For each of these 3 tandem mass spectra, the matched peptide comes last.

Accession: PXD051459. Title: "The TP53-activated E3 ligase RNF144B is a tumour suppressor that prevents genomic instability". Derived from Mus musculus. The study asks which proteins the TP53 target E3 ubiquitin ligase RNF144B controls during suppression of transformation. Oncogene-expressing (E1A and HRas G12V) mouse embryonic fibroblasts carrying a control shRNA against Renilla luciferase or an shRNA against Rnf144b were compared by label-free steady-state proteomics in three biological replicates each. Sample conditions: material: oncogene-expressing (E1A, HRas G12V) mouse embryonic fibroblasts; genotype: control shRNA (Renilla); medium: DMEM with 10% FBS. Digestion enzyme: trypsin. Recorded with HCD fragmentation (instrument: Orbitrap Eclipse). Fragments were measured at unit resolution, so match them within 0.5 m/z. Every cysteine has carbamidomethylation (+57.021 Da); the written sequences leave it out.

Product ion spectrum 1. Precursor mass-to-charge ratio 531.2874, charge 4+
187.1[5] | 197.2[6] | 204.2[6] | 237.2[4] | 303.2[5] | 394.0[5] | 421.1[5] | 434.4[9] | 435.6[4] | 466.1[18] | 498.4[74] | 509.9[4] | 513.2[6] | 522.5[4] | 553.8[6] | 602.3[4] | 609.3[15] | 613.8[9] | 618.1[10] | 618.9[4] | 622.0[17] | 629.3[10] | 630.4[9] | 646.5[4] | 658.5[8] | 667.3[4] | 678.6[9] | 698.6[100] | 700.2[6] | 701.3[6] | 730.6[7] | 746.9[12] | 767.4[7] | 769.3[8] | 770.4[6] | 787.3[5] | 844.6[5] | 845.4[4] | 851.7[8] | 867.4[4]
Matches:
1. ALVHSMQIDFIHQLVQSR	99%
PTMs: none; Molecular formula: C94H152N28O26S
Explained peaks: 421.1 is b4, 434.4 is y7++, 498.4 is b9++, 602.3 is y5, 613.8 is y15+++, 622.0 is y10++, 678.6 is y11++, 767.4 is b7, 851.7 is y14++, 867.4 is y7

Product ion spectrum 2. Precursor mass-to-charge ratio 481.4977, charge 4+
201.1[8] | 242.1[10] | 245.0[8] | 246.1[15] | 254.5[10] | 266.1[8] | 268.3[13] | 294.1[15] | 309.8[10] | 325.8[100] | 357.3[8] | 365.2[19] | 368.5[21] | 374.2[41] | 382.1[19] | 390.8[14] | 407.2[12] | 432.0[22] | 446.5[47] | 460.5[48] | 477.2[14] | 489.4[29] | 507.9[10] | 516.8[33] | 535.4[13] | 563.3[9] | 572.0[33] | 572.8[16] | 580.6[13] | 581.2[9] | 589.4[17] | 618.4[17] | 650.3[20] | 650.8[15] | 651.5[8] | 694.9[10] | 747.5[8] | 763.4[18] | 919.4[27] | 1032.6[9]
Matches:
1. RHLQDLQLGDEEDARK	99%
PTMs: none; Molecular formula: C79H131N27O29
Explained peaks: 245.0 is y4++, 266.1 is a2, 268.3 is b4++, 294.1 is b2, 309.8 is y5++, 325.8 is b5++, 357.3 is y3-NH3, 374.2 is y3, 407.2 is b3, 432.0 is y7++, 446.5 is b7++, 460.5 is y8++, 477.2 is precursor-H2O++++, 489.4 is y4, 507.9 is y9-H2O++, 516.8 is y9++, 535.4 is b4, 572.0 is y10-H2O++, 581.2 is y10++, 618.4 is y5, 650.3 is b5, 694.9 is y12++, 747.5 is y6, 763.4 is b6, 919.4 is y8, 1032.6 is y9

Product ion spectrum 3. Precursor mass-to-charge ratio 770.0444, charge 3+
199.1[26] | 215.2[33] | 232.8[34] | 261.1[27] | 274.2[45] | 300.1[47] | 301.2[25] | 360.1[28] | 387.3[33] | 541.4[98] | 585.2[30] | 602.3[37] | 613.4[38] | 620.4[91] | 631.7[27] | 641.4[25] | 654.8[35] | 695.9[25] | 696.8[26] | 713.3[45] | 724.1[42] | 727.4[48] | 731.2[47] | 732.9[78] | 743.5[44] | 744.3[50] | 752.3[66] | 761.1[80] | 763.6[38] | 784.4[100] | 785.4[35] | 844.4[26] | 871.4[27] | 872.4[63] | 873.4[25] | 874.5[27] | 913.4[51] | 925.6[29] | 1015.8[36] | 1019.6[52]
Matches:
1. MELDLELPAGASPAEGGGPGGGGLR	90%
PTMs: none; Molecular formula: C97H158N28O35S
Explained peaks: 261.1 is b2, 541.4 is y13++, 585.2 is y14++, 602.3 is b5, 613.4 is y7, 620.4 is y15++, 713.3 is b6-H2O, 727.4 is y9, 731.2 is b6, 732.9 is y18++, 784.4 is y10, 785.4 is y10 iso1, 844.4 is b7, 913.4 is y11, 925.6 is b20++